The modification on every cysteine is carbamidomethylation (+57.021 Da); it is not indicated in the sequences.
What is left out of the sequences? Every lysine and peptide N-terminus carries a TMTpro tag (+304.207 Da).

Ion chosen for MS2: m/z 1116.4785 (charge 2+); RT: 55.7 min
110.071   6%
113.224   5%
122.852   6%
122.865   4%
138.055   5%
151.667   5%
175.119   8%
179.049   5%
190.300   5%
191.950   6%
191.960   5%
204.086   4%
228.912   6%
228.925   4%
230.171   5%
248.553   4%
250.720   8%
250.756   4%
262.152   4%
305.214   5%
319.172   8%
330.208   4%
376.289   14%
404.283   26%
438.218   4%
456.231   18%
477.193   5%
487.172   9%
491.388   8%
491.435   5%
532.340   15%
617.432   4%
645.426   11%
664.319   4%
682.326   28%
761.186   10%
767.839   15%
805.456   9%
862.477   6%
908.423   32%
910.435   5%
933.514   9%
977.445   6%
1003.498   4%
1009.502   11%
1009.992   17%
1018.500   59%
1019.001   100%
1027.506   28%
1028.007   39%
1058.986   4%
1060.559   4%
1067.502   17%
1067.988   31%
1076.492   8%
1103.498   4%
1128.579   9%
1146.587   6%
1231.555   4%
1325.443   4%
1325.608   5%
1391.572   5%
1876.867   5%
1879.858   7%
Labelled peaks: 110.07: H immonium, 175.12: y1, 262.15: y2, 305.21: whole tag, 319.17: y3, 376.29: a1, 404.28: b1, 438.22: y4-H2O, 456.23: y4, 532.34: b2, 617.43: a3, 645.43: b3, 664.32: y6-H2O, 682.33: y6, 805.46: b4, 862.48: b5, 908.42: y8, 933.51: b6, 977.45: y9-H3PO4
Potential peptides:
#1 VQLCGAGS[Phospho]S[Phospho]PEPEHGSR	0.99
Modified residues: phosphorylation on S8 and phosphorylation on S9 | Elemental formula: C79[13C]7H141N25[15N]2O36P2S | Theoretical neutral mass: 2230.9404 Da | Precursor mass error: +0.9 ppm | Cleavages seen: 12 of 16 | Protein match: Brain-enriched guanylate kinase-associated protein (Begain, Q68EF6) | Position in protein: 533-549 | Organism: Mus musculus | Stretches of unproven order: G7-S9, P10-E11, P12-E13

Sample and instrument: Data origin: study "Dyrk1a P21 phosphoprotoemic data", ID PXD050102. This one is from Mus musculus. Whole brains snap-frozen, trypsin-digested, fractionated by solid-phase extraction; phosphopeptides enriched by site-specific antibody immunoaffinity (protein A beads); LC-MS/MS on Orbitrap Fusion. Sample details: material: whole brain; time: postnatal day 21; extract: phosphopeptide immunoaffinity enrichment. The peptides result from digestion with trypsin. Measured on Orbitrap Fusion (HCD).